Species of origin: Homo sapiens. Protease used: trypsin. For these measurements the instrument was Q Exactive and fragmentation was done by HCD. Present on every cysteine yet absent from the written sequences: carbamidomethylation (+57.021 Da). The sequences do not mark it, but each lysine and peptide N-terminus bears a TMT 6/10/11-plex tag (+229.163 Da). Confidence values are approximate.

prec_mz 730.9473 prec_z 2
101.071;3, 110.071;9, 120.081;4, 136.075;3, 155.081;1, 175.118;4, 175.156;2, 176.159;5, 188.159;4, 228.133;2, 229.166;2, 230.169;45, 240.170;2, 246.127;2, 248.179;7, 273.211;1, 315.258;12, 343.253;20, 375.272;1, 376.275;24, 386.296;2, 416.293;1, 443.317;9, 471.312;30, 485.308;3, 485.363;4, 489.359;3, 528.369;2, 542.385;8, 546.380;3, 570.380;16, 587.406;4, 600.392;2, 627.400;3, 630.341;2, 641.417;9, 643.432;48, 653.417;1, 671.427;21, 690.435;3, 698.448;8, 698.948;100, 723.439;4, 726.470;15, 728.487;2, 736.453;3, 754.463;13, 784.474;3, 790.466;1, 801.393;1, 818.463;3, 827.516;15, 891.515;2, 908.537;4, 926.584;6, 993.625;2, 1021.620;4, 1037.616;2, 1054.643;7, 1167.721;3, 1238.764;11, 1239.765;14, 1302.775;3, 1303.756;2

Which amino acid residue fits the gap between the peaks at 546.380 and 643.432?
Peak-to-peak difference 97.052; matches proline (P), residue mass 97.053.

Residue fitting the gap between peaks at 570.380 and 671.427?
The spacing of 101.047 matches threonine (T), whose residue mass is 101.048.

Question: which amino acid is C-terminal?
Lysine, K.

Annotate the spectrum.
y1 +K 376.275, y2 +I 489.359, y3 +G 546.380, y4 +P 643.432, y5 +M[Oxidation] 790.466, y6 +T 891.515, b1 +L 343.253, b2 +Q 471.312, b3 +V 570.380, b4 +T 671.427, b5 +M[Oxidation] 818.463, y3-H2O 528.369, y5-CH4SO 726.470, y6-CH4SO 827.516, y7-CH4SO 926.584, y8-CH4SO 1054.643, b4-H2O 653.417, b5-CH4SO 754.463, b7-CH4SO 908.537, b8-CH4SO 1021.620, a1 315.258, a2 443.317, a3 542.385, precursor-CH4SO 2+ 698.948, immonium Q 101.071, cleaved tag 230.169

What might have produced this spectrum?
LQVTM[Oxidation]PGIK (very strong)